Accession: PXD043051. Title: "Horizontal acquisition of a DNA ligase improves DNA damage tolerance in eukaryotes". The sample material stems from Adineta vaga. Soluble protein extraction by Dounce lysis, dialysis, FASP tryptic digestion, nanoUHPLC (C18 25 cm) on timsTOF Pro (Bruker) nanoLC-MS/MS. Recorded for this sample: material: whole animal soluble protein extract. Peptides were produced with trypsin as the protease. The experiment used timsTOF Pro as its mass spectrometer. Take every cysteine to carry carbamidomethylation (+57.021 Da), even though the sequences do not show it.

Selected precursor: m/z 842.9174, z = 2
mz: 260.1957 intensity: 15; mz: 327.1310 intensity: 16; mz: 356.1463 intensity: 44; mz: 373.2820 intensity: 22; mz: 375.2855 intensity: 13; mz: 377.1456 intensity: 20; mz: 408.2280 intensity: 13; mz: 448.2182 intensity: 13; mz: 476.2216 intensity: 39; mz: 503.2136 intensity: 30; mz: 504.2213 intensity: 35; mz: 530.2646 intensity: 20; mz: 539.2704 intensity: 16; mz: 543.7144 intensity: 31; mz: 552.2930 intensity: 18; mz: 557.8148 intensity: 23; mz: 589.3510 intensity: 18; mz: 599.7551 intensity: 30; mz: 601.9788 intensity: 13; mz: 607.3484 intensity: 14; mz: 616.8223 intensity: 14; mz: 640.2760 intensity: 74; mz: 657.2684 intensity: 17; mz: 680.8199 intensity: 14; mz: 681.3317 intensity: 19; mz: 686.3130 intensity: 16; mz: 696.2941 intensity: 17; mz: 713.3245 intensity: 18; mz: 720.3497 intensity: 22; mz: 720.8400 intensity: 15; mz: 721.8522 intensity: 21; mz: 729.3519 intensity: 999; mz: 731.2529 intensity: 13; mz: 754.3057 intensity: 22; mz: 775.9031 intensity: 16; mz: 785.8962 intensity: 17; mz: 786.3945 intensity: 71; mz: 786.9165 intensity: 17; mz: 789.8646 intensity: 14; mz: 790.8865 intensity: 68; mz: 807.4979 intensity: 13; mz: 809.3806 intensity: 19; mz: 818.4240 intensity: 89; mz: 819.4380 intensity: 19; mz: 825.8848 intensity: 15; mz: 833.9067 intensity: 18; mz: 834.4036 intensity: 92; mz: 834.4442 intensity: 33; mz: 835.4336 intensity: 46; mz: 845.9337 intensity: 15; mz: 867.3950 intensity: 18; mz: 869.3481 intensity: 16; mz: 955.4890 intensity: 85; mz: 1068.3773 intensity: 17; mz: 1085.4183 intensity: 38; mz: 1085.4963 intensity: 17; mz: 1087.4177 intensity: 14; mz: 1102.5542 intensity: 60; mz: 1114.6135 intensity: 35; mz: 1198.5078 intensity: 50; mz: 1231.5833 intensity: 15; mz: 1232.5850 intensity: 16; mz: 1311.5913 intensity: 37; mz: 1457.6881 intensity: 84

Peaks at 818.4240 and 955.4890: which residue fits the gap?
The gap amounts to 137.0650; the matching residue is histidine (H) at residue mass 137.0589.

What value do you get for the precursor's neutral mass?
In daltons, 1683.820, from (m/z − 1.00728) × 2.

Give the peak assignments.
260.1957 (y2 +LK), 373.2820 (y3 +L), 589.3510 (y5 +SE), 818.4240 (y7 +ND), 955.4890 (y8 +H), 1102.5542 (y9 +F), 1231.5833 (y10 +E), 680.8199 (y11²⁺ +E), 1457.6881 (y12 +P), 729.3519 (y12²⁺), 785.8962 (y13²⁺ +I), 867.3950 (b7), 713.3245 (b12²⁺), 720.3497 (y12-H2O²⁺), 720.8400 (y12-NH3²⁺), 833.9067 (parent-H2O²⁺), 834.4036 (parent-NH3²⁺), 356.1463 (int PEE), 503.2136 (int PEEF), 640.2760 (int PEEFH), 1232.5850 (y10 13C)

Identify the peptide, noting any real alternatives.
NIPEEFHNDSELLK 0.99

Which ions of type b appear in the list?
b7 and b12.

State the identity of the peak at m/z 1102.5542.
The m/z 1102.5542 peak is y9, meaning the last 9 residues (FHNDSELLK), charge 1+.

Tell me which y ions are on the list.
y2, y3, y5, y7, y8, y9, y10, y11, y12 and y13.

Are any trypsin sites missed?
No.